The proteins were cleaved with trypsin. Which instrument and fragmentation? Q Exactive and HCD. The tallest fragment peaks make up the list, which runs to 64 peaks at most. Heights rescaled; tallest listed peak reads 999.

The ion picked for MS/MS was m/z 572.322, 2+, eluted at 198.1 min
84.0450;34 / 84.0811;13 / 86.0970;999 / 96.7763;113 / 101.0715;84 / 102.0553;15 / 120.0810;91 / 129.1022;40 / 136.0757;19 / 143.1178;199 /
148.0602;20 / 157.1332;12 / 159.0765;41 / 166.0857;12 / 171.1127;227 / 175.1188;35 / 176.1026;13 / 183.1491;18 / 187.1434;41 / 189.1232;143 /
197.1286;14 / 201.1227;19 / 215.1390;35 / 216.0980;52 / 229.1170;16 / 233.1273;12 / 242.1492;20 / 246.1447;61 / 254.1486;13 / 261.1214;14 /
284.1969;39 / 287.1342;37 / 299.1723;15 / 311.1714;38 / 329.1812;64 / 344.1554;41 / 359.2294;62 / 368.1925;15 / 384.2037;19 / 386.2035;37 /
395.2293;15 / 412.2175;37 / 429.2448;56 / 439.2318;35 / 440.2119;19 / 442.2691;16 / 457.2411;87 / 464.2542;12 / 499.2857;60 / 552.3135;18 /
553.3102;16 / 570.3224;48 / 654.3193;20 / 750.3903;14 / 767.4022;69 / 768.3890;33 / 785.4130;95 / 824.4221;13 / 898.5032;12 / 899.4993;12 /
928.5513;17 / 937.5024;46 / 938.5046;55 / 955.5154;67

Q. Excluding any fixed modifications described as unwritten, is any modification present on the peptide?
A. No, none to report.

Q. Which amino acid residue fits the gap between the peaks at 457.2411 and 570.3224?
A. Gap: 113.0813 | Match: leucine or isoleucine (L/I) | Residue mass: 113.0841

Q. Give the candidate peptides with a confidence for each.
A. TGQGILSQIGLG
ID confidence: 0.99

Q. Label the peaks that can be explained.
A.
  84.0450 imm. Q-NH3
  86.0970 imm. L/I
  101.0715 imm. Q
  159.0765 b2
  171.1127 y2-H2O
  189.1232 y2
  201.1227 int(LS)
  216.0980 int(SQ)
  242.1492 int(QI)
  246.1447 y3
  284.1969 int(GIL)
  287.1342 b3
  299.1723 int(QGI)
  311.1714 int(LSQ-H2O)
  329.1812 int(LSQ)
  344.1554 b4
  359.2294 y4
  386.2035 int(SQIG)
  429.2448 a5
  439.2318 b5-H2O
  440.2119 b5-NH3
  442.2691 int(ILSQ)
  457.2411 b5
  552.3135 b6-H2O
  570.3224 b6
  767.4022 b8-H2O
  768.3890 b8-NH3
  785.4130 b8
  898.5032 b9
  899.4993 b9 13C
  937.5024 b10-H2O
  938.5046 b10-NH3
  955.5154 b10

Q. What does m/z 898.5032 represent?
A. m/z 898.5032 is assigned as b9, that is, the first 9 residues (TGQGILSQI), charge 1+.

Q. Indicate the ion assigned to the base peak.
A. You are looking at imm. L/I at m/z 86.0970, which corresponds to the immonium ion of leucine or isoleucine.

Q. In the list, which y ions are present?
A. y2, y3 and y4.

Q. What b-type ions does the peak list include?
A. b2, b3, b4, b5, b6, b8, b9 and b10.